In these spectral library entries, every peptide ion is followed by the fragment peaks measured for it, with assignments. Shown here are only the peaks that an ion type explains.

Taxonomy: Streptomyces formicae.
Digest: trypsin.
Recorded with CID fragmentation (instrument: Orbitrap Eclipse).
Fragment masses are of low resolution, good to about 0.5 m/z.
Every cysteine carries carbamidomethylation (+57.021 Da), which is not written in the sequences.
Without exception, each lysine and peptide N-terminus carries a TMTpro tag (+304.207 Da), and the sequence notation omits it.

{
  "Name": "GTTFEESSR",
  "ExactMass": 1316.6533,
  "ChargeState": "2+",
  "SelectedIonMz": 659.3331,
  "MZ": [332.18, 349.12, 478.24, 564.34, 607.27, 650.44, 711.32, 840.48, 855.37, 969.49, 970.43, 1056.44, 1125.56, 1143.49, 1144.45],
  "ab": [7, 29, 39, 11, 9, 100, 14, 59, 8, 69, 9, 16, 10, 17, 11],
  "ion": ["y3-NH3", "y3", "y4", "b3", "y5", "precursor-H2O++", "b4", "b5", "y7", "b6", "b6 iso1", "b7", "b8-H2O", "b8", "b8 iso1"]
}
Reliability: high, 99%